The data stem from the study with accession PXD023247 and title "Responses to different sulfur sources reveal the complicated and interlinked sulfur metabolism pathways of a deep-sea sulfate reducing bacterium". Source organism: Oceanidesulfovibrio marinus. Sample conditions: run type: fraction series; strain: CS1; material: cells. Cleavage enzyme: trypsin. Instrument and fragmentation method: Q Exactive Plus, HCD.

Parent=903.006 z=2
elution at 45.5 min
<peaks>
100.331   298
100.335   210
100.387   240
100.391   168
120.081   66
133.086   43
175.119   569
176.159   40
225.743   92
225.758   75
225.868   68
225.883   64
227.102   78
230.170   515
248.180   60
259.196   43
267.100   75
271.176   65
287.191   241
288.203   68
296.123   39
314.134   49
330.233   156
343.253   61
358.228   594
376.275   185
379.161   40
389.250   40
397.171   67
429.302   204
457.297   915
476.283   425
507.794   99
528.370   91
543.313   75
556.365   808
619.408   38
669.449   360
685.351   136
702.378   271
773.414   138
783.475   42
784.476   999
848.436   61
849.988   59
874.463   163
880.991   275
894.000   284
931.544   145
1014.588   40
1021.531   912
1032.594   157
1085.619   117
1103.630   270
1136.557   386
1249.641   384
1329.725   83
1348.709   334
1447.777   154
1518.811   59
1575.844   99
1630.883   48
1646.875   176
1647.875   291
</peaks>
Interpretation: (tmt)-GAVVIDFTAPESTIR
Reliability: 0.99
Modifications: a TMT 6/10/11-plex tag on the N-terminus | Explained intensity: 78% | Bonds covered: 13 of 14 | Protein: 4-hydroxy-tetrahydrodipicolinate reductase (dapB, A0ABX6NEU1) | Residues: 63-77 | Termini: one end was not made by the enzyme
Explained peaks:
m/z 175.119: y1
m/z 288.203: y2
m/z 389.250: y3
m/z 476.283: y4
m/z 702.378: y6
m/z 773.414: y7
m/z 874.463: y8
m/z 1021.531: y9
m/z 1136.557: y10
m/z 1249.641: y11
m/z 1348.709: y12
m/z 1447.777: y13
m/z 1518.811: y14
m/z 287.191: b1
m/z 358.228: b2
m/z 457.297: b3
m/z 556.365: b4
m/z 669.449: b5
m/z 784.476: b6
m/z 931.544: b7
m/z 1032.594: b8
m/z 1103.630: b9
m/z 1329.725: b11
m/z 1630.883: b14
m/z 271.176: y2-NH3
m/z 685.351: y6-NH3
m/z 1014.588: b8-H2O
m/z 1085.619: b9-H2O
m/z 259.196: a1
m/z 330.233: a2
m/z 429.302: a3
m/z 528.370: a4
m/z 894.000: prec-H2O^2+
m/z 227.102: internal-PE
m/z 296.123: internal-PES-H2O
m/z 314.134: internal-PES
m/z 120.081: imm(F)
m/z 230.170: whole tag